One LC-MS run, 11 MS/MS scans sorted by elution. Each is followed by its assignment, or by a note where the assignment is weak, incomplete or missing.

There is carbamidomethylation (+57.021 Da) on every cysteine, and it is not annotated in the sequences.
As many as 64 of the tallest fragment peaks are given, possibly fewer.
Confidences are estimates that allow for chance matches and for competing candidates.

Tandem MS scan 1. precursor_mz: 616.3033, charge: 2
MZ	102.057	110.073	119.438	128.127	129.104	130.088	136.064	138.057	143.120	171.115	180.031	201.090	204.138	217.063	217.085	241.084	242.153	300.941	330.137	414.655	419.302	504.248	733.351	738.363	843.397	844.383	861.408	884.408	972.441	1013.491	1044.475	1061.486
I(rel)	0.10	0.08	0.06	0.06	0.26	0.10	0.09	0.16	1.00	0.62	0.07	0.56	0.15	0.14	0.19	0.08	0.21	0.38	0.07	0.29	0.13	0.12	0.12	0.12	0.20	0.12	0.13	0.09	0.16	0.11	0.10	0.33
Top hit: AVAEQKEQEEA
P(correct): 95%
Matched intensity: 60% | Protein match: Large ribosomal subunit protein uL10 (rplJ, A0A1D2L463) | Protein's organism: Brochothrix thermosphacta | Measured neutral mass: 1230.592 Da
Peaks accounted for:
* 733.351 = y6
* 861.408 = y7
* 1061.486 = y9
* 171.115 = b2
* 242.153 = b3
* 1013.491 = b9
* 201.090 = y2-H2O
* 330.137 = y3-H2O
* 843.397 = y7-H2O
* 844.383 = y7-NH3
* 972.441 = y8-H2O
* 1044.475 = y9-NH3
* 143.120 = a2
* 102.057 = imm. E

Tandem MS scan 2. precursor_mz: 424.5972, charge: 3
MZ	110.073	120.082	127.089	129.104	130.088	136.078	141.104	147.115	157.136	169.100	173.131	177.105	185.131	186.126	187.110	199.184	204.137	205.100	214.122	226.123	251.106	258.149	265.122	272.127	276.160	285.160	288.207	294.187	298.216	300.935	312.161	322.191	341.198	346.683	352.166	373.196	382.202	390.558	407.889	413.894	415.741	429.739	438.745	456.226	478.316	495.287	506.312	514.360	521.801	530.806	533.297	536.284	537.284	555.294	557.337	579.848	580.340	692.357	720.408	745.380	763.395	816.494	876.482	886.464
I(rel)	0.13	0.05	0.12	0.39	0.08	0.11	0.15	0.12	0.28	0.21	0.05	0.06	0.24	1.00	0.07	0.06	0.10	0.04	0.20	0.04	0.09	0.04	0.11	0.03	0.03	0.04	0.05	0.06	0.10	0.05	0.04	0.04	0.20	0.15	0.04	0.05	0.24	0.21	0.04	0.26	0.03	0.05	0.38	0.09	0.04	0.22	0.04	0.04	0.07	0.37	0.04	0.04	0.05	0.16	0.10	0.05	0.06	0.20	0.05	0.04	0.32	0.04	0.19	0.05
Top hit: LKDVGLIKEEK
P(correct): 85%
Runners-up: something unlisted (confidence 15%)
Matched intensity: 10% | Protein match: ArsR family transcriptional regulator (aseR, A0A1D2K6X7) | Protein's organism: Brochothrix thermosphacta | Measured neutral mass: 1270.770 Da
Peaks accounted for:
* 147.115 = y1
* 276.160 = y2
* 533.297 = y4
* 816.494 = y7
* 579.848 = y10++
* 129.104 = y1-H2O
* 130.088 = y1-NH3
* 258.149 = y2-H2O
Likely also present: NVAIIAHVDHGK (3+, m/z 425.24): y2 204.137, b2 214.122, b3 285.160, y3 341.198, y4 456.226, y5 555.294, y6 692.357, y7 763.395, y8 876.482

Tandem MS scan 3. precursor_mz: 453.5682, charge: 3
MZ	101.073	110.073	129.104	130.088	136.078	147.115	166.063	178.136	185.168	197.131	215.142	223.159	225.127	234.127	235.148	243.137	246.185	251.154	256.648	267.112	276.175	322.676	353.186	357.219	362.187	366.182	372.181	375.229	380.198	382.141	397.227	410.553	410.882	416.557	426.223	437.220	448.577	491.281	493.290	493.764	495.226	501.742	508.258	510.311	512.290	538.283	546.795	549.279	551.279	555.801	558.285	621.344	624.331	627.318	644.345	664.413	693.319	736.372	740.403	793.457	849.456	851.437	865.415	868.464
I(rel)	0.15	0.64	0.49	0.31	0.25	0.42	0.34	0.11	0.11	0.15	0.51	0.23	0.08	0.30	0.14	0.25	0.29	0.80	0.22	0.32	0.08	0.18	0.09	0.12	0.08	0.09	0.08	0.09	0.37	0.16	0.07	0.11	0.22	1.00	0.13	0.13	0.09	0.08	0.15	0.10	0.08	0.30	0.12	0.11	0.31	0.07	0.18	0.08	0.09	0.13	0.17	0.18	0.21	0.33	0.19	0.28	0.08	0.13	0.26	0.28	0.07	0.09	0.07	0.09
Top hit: LENGYPFYVEK
P(correct): 65%
Runners-up: LENGYPFYEVK (confidence 5%); something unlisted (confidence 30%)
Measured neutral mass: 1357.683 Da
Peaks accounted for (top candidate):
* 147.115 = y1
* 375.229 = y3
* 243.137 = b2
* 129.104 = y1-H2O
* 130.088 = y1-NH3
* 357.219 = y3-H2O
* 225.127 = b2-H2O
* 215.142 = a2
* 136.078 = imm. Y
Likely also present: LHELQLDHEVK (3+, m/z 454.26): y2 246.185, b2 251.154, b3 380.198, y4 512.290, b5 621.344, y5 627.318, y6 740.403, b7 849.456, y7 868.464

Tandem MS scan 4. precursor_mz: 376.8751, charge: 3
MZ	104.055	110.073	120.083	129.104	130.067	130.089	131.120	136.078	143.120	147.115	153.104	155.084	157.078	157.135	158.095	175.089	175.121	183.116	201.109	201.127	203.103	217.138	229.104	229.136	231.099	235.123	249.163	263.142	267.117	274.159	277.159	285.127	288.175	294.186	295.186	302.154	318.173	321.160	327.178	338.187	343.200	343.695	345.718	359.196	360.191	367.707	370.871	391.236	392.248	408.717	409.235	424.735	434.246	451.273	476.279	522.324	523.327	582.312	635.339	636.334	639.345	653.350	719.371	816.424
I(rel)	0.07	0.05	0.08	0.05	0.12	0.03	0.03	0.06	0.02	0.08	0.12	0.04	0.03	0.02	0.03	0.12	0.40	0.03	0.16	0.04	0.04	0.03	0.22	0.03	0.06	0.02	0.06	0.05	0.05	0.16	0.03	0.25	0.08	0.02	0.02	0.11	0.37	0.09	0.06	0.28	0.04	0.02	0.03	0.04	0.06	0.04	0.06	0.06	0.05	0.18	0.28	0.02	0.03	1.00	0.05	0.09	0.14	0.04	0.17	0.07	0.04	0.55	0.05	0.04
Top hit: no peptide assigned
Measured neutral mass: 1127.603 Da

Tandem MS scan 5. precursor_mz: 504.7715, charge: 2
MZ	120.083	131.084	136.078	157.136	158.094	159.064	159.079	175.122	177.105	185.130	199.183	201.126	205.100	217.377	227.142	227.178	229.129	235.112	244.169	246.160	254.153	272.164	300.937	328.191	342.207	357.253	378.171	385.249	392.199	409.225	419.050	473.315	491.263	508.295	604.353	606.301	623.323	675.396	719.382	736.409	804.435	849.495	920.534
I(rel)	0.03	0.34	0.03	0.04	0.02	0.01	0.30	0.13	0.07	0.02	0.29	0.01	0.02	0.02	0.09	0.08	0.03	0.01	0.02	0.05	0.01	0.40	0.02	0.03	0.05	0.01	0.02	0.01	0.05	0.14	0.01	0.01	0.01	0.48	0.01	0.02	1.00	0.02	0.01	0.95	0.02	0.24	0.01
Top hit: unidentified
Measured neutral mass: 1007.528 Da

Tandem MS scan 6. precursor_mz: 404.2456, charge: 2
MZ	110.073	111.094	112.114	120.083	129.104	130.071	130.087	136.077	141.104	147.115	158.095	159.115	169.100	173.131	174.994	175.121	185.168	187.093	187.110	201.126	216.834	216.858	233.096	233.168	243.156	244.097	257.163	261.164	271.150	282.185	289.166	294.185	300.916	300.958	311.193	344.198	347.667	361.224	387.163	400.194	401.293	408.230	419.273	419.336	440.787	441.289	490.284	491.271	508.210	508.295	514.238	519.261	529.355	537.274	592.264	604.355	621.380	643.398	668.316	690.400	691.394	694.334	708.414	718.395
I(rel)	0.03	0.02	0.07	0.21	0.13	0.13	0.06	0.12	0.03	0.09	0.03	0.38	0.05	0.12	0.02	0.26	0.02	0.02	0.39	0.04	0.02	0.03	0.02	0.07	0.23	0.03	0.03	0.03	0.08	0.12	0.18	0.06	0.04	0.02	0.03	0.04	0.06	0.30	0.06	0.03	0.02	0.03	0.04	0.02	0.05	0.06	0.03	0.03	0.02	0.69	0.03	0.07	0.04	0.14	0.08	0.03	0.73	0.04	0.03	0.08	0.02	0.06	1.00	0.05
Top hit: VSLFSVR
P(correct): 90%
Matched intensity: 66% | Protein match: Phosphoribosylamine--glycine ligase (purD, A0A1D2LE71) | Protein's organism: Brochothrix thermosphacta | Measured neutral mass: 806.477 Da
Peaks accounted for:
* 175.121 = y1
* 361.224 = y3
* 508.295 = y4
* 621.380 = y5
* 311.193 = y5++
* 708.414 = y6
* 187.110 = b2
* 158.095 = y1-NH3
* 257.163 = y2-NH3
* 344.198 = y3-NH3
* 490.284 = y4-H2O
* 491.271 = y4-NH3
* 604.355 = y5-NH3
* 690.400 = y6-H2O
* 169.100 = b2-H2O
* 282.185 = b3-H2O
* 159.115 = a2
* 173.131 = internal SL-CO
* 201.126 = internal SL
* 233.168 = internal LF-CO
* 261.164 = internal LF
* 120.083 = imm. F

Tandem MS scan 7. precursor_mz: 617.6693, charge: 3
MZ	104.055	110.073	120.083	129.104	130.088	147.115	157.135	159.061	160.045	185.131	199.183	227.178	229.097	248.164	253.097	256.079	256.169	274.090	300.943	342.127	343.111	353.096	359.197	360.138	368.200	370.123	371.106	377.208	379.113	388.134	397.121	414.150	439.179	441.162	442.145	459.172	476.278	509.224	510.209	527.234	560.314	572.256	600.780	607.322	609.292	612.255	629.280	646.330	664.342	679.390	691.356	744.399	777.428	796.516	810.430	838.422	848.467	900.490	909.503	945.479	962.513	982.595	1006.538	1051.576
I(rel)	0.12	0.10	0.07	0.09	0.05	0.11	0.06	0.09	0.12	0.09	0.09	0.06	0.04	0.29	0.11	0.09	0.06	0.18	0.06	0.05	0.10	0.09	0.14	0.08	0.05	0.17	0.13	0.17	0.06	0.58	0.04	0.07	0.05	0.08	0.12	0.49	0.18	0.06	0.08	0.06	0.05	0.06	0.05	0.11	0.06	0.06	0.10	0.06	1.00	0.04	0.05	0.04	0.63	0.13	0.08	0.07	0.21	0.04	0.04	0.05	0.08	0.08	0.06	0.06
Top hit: SGTKLEQVGIFMANEVK
P(correct): 85%
Runners-up: something unlisted (confidence 15%)
Matched intensity: 9% | Protein match: Polyketide cyclase (CNY62_03600, A0A291BWF3) | Protein's organism: Brochothrix thermosphacta | Measured neutral mass: 1849.986 Da
Peaks accounted for:
* 147.115 = y1
* 560.314 = y5
* 691.356 = y6
* 838.422 = y7
* 744.399 = b7
* 900.490 = b9
* 129.104 = y1-H2O
* 130.088 = y1-NH3
* 104.055 = imm. M
* 120.083 = imm. F

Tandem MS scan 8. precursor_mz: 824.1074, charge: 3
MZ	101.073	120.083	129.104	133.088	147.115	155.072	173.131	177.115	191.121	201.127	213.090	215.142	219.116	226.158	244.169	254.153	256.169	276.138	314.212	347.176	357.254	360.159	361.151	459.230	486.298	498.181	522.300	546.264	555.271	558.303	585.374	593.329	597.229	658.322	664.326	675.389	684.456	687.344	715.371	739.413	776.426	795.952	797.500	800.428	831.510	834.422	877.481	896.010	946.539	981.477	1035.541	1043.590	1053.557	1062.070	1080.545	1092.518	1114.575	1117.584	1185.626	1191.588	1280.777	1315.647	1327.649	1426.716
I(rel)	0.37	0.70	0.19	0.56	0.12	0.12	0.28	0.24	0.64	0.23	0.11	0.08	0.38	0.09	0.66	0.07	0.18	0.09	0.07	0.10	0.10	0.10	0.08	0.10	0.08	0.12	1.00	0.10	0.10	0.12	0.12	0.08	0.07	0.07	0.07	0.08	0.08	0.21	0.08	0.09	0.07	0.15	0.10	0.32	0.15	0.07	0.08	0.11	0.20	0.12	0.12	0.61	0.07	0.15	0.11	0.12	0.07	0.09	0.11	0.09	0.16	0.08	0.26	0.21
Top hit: no confident match
Measured neutral mass: 2469.300 Da

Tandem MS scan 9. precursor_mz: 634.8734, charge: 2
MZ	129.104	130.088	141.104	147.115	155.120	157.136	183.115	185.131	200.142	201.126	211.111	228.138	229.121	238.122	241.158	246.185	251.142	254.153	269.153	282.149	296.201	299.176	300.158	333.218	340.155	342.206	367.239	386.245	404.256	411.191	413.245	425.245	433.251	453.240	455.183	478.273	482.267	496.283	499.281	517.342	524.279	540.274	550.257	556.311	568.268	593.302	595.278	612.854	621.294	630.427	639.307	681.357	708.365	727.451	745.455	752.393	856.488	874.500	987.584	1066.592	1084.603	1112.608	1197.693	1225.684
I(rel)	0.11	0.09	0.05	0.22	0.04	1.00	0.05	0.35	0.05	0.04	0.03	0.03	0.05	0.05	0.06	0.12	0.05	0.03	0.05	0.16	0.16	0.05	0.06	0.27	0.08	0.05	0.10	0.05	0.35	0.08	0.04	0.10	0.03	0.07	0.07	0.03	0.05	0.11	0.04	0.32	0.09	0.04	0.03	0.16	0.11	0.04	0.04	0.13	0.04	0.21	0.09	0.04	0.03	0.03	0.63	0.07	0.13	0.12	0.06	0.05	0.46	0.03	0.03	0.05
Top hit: unidentified
Measured neutral mass: 1267.732 Da

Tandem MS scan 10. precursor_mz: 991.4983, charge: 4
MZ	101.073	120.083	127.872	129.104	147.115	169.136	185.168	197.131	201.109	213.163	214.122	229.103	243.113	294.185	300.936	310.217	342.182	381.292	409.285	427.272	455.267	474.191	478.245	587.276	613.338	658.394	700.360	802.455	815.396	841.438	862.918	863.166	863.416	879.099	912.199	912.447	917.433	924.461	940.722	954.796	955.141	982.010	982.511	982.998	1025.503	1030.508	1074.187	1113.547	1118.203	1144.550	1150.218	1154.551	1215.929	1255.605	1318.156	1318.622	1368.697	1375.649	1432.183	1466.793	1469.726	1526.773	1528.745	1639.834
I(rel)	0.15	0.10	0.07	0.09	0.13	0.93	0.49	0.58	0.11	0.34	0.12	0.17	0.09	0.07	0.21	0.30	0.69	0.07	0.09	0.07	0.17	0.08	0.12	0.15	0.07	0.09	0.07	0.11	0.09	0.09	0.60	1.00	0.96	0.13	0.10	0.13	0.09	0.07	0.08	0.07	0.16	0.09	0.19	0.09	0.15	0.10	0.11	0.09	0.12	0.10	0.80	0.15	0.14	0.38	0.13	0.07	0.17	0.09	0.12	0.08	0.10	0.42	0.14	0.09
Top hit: no confident match
Measured neutral mass: 3961.964 Da

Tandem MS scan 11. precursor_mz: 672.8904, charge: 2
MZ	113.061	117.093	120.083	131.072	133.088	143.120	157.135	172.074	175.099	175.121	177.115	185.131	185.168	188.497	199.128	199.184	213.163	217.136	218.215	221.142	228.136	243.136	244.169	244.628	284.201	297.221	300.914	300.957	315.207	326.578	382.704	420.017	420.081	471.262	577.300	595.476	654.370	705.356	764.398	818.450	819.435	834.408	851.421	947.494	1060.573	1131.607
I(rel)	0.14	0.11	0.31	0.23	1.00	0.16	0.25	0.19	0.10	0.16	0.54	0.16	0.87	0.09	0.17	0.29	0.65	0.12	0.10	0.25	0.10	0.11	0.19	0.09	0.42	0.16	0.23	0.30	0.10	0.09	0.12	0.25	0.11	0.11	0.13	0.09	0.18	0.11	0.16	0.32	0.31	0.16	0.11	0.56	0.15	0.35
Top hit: unidentified
Measured neutral mass: 1343.766 Da

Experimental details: Sample conditions: material: bacterial cells; medium: meat simulation medium; time: exponential growth phase. Protease for the digest: trypsin. Mass spectrometer: Q Exactive HF-X. Fragmentation method: HCD.